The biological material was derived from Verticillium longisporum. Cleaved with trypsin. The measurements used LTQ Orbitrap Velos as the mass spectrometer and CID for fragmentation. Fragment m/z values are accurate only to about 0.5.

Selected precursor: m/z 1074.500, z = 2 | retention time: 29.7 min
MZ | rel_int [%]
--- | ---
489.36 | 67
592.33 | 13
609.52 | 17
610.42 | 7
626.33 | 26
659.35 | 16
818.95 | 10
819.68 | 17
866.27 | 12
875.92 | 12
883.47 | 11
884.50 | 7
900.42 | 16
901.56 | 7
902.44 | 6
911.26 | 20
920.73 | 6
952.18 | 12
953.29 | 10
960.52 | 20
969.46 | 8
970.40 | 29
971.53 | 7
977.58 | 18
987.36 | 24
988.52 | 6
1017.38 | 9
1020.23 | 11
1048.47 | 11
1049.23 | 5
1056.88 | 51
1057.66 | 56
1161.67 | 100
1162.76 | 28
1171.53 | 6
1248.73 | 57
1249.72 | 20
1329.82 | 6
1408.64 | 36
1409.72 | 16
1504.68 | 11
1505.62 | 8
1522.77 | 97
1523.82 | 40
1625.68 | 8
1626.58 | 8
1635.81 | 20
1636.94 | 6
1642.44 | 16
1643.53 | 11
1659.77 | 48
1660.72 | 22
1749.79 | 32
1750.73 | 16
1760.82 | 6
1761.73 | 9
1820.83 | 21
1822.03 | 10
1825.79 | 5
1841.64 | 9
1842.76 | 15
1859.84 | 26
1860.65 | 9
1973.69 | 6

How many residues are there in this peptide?
Its length is 20 residues.

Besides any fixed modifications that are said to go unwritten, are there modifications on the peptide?
Yes. On the peptide: carbamidomethylation on C8 and carbamidomethylation on C14.

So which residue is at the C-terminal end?
The residue is arginine (R).

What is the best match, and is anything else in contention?
NNVANINC(+57.02)SPSGTC(+57.02)GITVNR
Certainty: 99%
Could also be: -

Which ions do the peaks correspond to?
489.36 is y4, 609.52 is b6-NH3, 610.42 is b6-NH3 M+1, 626.33 is b6, 659.35 is y6, 819.68 is y7, 883.47 is b8-NH3, 884.50 is b8-NH3 M+1, 900.42 is b8, 901.56 is b8 M+1, 911.26 is y17++, 920.73 is y8, 960.52 is y9-NH3 or y18++, 969.46 is b9-H2O, 970.40 is b9-NH3, 971.53 is b9-NH3 M+1, 977.58 is y9, 987.36 is b9, 988.52 is b9 M+1, 1017.38 is y19++, 1161.67 is y11, 1162.76 is y11 M+1, 1171.53 is b11, 1248.73 is y12, 1249.72 is y12 M+1, 1329.82 is b13, 1408.64 is y13, 1409.72 is y13 M+1, 1504.68 is y14-H2O, 1505.62 is y14-H2O M+1, 1522.77 is y14, 1523.82 is y14 M+1, 1635.81 is y15, 1636.94 is y15 M+1, 1659.77 is b16, 1660.72 is b16 M+1, 1749.79 is y16, 1750.73 is y16 M+1, 1760.82 is b17, 1820.83 is y17, 1842.76 is b18-NH3, 1859.84 is b18, 1860.65 is b18 M+1, 1973.69 is b19

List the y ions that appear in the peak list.
y4, y6, y7, y8, y9, y11, y12, y13, y14, y15, y16, y17 and y19.

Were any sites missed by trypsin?
No missed cleavages.

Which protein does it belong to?
Pectate lyase superfamily protein domain-containing protein (BN1723_010420, A0A0G4KXY5), residues 369 to 388 (other genes whose proteins hold it: 1).